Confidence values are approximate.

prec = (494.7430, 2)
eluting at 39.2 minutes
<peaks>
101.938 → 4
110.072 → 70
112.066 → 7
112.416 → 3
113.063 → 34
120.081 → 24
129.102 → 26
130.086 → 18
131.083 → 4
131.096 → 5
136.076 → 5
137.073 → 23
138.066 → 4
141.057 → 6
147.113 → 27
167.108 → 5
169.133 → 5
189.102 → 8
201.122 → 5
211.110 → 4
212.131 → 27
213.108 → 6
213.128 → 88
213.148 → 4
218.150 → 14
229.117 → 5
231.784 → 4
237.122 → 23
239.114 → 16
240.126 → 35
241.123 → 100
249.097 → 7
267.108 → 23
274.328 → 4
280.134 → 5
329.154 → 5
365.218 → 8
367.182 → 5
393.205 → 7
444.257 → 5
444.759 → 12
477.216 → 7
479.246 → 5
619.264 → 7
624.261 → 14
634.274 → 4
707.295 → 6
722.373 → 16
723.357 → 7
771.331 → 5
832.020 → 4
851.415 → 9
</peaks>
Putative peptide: HEVEEFAK
Conf.: 0.99
PTMs: none; Molecular formula: C44H65N11O15; Calculated mass: 987.4662 Da; Precursor mass error: +5.3 ppm; Bond coverage: 5 of 7; Protein: Serine hydroxymethyltransferase (LOC112289599, A0A2K1L9Z2); Location: 500-507; Taxon: Physcomitrium patens; Order taken from the database: V3-E5
Annotated peaks: 147.113 [y1], 218.150 [y2], 365.218 [y3], 722.373 [y6], 851.415 [y7], 267.108 [b2], 624.261 [b5], 771.331 [b6], 129.102 [y1-H2O], 130.086 [y1-NH3], 201.122 [y2-NH3], 249.097 [b2-H2O], 239.114 [a2], 110.072 [imm. H], 120.081 [imm. F]

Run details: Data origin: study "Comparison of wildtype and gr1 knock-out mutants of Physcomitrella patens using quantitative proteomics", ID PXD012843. Origin (species): Physcomitrium patens. Sample conditions: material: protonema; treatment: high light; time: 1 h; mixed genotypes: wild type background (plastid roGFP2 sensor line) and gr1 knockout. Digested with trypsin. Run on Q Exactive, fragmented with HCD.